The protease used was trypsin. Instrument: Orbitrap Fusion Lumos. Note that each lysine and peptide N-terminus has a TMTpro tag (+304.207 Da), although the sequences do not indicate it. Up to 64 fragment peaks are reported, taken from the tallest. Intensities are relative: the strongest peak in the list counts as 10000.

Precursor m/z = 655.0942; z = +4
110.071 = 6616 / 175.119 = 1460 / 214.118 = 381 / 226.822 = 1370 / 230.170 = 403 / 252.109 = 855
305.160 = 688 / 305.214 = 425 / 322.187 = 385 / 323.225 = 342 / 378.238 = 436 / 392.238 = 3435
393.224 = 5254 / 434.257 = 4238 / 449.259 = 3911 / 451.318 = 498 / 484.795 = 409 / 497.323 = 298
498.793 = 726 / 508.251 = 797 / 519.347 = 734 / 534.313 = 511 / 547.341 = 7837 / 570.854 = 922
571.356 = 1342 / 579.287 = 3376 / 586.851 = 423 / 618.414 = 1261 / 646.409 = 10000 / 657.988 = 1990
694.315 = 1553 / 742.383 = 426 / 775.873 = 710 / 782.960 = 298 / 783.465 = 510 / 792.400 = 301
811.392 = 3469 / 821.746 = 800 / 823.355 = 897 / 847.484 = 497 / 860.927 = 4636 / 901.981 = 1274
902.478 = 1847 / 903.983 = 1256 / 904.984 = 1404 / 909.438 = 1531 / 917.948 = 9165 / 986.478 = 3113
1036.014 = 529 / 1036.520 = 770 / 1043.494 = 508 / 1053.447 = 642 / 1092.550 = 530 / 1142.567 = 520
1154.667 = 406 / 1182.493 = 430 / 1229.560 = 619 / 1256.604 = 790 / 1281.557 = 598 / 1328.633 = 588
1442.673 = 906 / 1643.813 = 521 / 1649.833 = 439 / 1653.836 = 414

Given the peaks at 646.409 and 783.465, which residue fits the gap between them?
With a residue mass of 137.059, histidine (H) matches the gap of 137.056.

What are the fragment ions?
* 110.071 = H immonium
* 175.119 = y1
* 214.118 = int NV
* 252.109 = int HN
* 305.160 = y2-NH3
* 305.214 = whole tag
* 322.187 = y2
* 392.238 = b4++
* 393.224 = y3
* 434.257 = b1
* 449.259 = b5++
* 498.793 = b6++
* 508.251 = y4
* 519.347 = a2
* 534.313 = b7++
* 547.341 = b2
* 579.287 = y5
* 618.414 = a3
* 646.409 = b3
* 657.988 = y17+++
* 694.315 = y6
* 742.383 = b17+++
* 775.873 = y13++
* 782.960 = b11++
* 783.465 = b4
* 811.392 = y14++
* 823.355 = y7
* 847.484 = b12++
* 860.927 = y15++
* 909.438 = y16-NH3++
* 917.948 = y16++
* 986.478 = y17++
* 1036.014 = y18++
* 1036.520 = y18++ isotope
* 1053.447 = y9
* 1092.550 = y19++
* 1182.493 = y10
* 1281.557 = y11

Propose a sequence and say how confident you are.
ELVHNVALRVEETEDADAFR, 99%

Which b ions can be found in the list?
b1, b2, b3, b4, b5, b6, b7, b11, b12 and b17.

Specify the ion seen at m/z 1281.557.
m/z 1281.557 is due to y11, that is, the last 11 residues (VEETEDADAFR), charge 1+.

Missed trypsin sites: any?
The chain stayed uncut after R9, which makes 1.